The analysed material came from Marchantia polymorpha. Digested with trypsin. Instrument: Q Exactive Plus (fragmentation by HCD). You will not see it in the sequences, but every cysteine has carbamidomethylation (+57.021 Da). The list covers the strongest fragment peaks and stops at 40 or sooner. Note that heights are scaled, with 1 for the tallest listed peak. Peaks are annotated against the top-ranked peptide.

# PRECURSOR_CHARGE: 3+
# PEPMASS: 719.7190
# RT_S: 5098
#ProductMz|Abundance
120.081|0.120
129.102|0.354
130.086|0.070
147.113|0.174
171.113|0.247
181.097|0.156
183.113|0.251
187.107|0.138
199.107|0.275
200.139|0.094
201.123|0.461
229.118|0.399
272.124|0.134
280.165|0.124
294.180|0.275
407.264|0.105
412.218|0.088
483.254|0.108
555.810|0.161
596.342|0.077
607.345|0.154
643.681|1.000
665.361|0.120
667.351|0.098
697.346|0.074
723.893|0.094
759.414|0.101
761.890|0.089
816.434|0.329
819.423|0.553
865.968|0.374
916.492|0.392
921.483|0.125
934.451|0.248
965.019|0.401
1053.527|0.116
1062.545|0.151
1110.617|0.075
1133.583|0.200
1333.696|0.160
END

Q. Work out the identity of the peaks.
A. y1+ = 147.113; y2+ = 294.180; y3+ = 407.264; y5+ = 607.345; y7+ = 819.423; y8+ = 934.451; y9+ = 1062.545; y10+ = 1133.583; y12+ = 1333.696; y12++ = 667.351; y13++ = 723.893; y14++ = 759.414; y15++ = 816.434; y16++ = 865.968; y17++ = 916.492; y18++ = 965.019; y18+++ = 643.681; b2+ = 229.118; y1-H2O+ = 129.102; y1-NH3+ = 130.086; a2+ = 201.123; int(PT-CO) = 171.113; int(PT-H2O) = 181.097; int(PT) = 199.107; int(AK) = 200.139; int(PTVN) = 412.218; int(PTVNA) = 483.254; int(PTVNAL) = 596.342; immonium F = 120.081

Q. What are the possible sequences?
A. LDPTVNALSIAKDPDAEIFK
Conf.: 0.99
Not ruled out: n/a